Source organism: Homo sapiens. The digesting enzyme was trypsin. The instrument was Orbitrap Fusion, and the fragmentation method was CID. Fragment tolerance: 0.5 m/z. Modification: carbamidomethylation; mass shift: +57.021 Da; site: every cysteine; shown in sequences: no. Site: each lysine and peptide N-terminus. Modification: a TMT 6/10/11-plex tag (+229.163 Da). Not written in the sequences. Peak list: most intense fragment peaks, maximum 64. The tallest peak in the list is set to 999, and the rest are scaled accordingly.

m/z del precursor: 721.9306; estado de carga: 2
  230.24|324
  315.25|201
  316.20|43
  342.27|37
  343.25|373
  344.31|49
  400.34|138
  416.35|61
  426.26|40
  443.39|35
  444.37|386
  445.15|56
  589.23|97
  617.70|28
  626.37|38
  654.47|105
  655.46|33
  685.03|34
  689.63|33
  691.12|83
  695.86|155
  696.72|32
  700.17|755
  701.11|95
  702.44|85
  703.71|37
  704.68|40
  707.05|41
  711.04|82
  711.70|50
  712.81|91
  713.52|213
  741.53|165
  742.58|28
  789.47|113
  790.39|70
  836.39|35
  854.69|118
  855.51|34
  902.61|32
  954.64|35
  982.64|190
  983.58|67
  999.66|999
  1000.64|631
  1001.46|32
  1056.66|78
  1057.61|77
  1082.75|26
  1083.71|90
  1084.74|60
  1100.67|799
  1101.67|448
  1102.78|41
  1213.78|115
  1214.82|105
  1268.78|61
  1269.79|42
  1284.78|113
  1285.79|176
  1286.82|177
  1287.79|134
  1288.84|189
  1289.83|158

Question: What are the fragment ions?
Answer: 589.23 y5 | 702.44 y6 +L | 789.47 y7 +S | 1100.67 y10 +SHS | 343.25 b1 +I | 654.47 b4 +SHS | 741.53 b5 +S | 854.69 b6 +L | 1268.78 b10 | 1082.75 y10-H2O | 1083.71 y10-NH3 | 315.25 a1 | 626.37 a4 | 712.81 precursor-H2O^2 | 655.46 b4 iso1 | 742.58 b5 iso1 | 790.39 y7 iso1 | 855.51 b6 iso1 | 1084.74 y10-NH3 iso1 | 1101.67 y10 iso1 | 1269.79 b10 iso1

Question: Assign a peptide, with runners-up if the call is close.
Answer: ISHSSLTSLLR
Probability: 0.95

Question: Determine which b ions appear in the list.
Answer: b1, b4, b5, b6 and b10.

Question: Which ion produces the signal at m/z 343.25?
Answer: The ion b1 accounts for m/z 343.25: the first residue (I), charge 1+.

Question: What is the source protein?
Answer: KICSTOR complex protein SZT2 (SZT2, Q5T011), residues 612 to 622.

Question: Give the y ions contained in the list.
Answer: y5, y6, y7 and y10.